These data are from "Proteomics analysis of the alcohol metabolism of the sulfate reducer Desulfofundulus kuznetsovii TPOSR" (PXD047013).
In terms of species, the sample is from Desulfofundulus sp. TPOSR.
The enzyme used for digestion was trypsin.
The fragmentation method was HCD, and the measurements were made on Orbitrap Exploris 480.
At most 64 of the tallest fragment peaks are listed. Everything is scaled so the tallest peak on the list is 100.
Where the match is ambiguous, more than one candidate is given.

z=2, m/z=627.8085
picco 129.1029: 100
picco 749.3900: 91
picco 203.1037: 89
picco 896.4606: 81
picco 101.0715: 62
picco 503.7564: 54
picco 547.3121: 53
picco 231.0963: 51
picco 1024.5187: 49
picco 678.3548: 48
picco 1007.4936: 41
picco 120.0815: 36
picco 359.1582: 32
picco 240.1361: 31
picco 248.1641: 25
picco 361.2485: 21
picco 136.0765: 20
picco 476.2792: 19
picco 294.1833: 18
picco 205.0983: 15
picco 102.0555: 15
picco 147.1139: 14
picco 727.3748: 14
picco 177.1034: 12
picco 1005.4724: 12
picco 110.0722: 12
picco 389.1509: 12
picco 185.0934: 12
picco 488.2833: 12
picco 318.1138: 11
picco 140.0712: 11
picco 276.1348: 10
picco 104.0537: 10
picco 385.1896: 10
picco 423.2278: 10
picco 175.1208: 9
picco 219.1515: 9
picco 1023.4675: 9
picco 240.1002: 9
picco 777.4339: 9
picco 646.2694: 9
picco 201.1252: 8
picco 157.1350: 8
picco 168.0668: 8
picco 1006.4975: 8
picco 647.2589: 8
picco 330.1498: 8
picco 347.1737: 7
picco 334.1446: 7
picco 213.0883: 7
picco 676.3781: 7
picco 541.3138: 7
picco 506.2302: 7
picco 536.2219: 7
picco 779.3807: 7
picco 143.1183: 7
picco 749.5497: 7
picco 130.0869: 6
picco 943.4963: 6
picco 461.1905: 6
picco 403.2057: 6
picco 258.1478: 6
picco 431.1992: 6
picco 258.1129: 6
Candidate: TEQFAMADITK
Confidence: 99%
PTMs: none; Molecular formula: C54H87N13O19S; Theoretical neutral mass: 1253.5962 Da; Precursor error: +5.0 ppm; Share of listed intensity explained: 73%; Bond coverage: 9 of 10; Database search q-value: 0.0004; Observed mass: 1253.602 Da; Termini: one end was not made by the enzyme; Order not fixed by the main ion series: T1-E2
Identified fragments: 147.1139 is y1, 248.1641 is y2, 361.2485 is y3, 476.2792 is y4, 547.3121 is y5, 678.3548 is y6, 749.3900 is y7, 896.4606 is y8, 1024.5187 is y9, 231.0963 is b2, 359.1582 is b3, 506.2302 is b4, 129.1029 is y1-18, 130.0869 is y1-17, 1006.4975 is y9-18, 1007.4936 is y9-17, 503.7564 is y9-18^2+, 213.0883 is b2-18, 203.1037 is a2, 276.1348 is int(QF), 318.1138 is int(MAD), 347.1737 is int(QFA), 389.1509 is int(AMAD), 431.1992 is int(MADI), 101.0715 is immonium Q, 102.0555 is immonium E, 104.0537 is immonium M, 120.0815 is immonium F